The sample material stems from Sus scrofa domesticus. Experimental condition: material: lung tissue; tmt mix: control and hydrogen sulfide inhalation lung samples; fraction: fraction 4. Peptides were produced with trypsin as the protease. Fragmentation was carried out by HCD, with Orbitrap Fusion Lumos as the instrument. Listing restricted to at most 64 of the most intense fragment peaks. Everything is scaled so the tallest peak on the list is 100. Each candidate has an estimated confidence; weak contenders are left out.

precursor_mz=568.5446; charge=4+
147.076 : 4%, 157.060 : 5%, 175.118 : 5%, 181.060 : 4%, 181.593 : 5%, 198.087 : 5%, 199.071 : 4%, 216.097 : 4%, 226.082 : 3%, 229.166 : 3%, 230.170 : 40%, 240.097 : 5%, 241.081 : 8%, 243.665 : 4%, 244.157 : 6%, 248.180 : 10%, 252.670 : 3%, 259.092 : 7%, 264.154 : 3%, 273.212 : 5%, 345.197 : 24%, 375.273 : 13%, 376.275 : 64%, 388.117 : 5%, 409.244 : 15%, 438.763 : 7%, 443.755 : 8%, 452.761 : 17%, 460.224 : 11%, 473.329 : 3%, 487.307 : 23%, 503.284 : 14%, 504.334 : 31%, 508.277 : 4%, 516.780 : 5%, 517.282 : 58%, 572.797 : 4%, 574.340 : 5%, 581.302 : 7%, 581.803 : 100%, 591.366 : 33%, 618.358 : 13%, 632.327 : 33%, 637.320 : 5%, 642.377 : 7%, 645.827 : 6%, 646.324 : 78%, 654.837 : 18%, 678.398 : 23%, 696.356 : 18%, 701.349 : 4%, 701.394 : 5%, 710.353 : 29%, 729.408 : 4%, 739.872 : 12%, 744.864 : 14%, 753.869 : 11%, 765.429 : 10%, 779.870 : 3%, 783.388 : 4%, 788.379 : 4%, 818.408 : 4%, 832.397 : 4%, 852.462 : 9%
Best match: (tmt)-N(deam)DK(tmt)SEEEQSSSSQK(tmt) (0.99)
Formula: C84[13C]12H158N21[15N]3O38
Error: +0.5 ppm
Backbone bonds with an ion: 13 of 13
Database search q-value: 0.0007
Measured neutral mass: 2270.149 Da
Fragment annotation:
- 198.087: internal QS-H2O
- 216.097: internal QS
- 230.170: whole tag
- 241.081: internal EE-H2O
- 244.157: y2-NH3²⁺
- 252.670: y2²⁺
- 259.092: internal EE
- 345.197: b1
- 376.275: y1
- 409.244: b3²⁺
- 443.755: b4-H2O²⁺
- 452.761: b4²⁺
- 460.224: b2
- 487.307: y2-NH3
- 504.334: y2
- 508.277: b5-H2O²⁺
- 517.282: b5²⁺
- 572.797: b6-H2O²⁺
- 574.340: y3-NH3
- 581.803: b6²⁺
- 591.366: y3
- 637.320: b7-H2O²⁺
- 646.324: b7²⁺
- 678.398: y4
- 701.349: b8-H2O²⁺
- 710.353: b8²⁺
- 744.864: b9-H2O²⁺
- 753.869: b9²⁺
- 765.429: y5
- 788.379: b10-H2O²⁺
- 852.462: y6